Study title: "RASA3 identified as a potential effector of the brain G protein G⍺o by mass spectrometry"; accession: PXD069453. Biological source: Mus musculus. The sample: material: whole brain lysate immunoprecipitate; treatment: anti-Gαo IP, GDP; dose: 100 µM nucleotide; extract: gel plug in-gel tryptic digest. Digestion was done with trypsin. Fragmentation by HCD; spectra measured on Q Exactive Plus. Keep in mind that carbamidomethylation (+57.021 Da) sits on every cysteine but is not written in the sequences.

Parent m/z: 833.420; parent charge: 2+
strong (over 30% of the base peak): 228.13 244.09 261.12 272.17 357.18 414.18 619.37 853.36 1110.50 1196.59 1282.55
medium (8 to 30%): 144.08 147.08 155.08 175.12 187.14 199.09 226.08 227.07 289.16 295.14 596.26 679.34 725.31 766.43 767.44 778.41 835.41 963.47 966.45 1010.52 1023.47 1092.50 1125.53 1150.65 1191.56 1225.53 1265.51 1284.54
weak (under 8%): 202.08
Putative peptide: LNELADQ[+0.9840]DFPLHPR (prob. 90%)
Modifications: deamidation on Q7
Molecular formula: C74H112N20O24
Monoisotopic mass: 1664.8158 Da
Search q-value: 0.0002
Residues whose order the peaks leave open: L1-N2, Q7-D8, P10-H12
Annotation: 175.12 y1, 228.13 b2, 272.17 y2, 357.18 b3, 619.37 y5, 766.43 y6, 1010.52 y8, 1125.53 y9, 1196.59 y10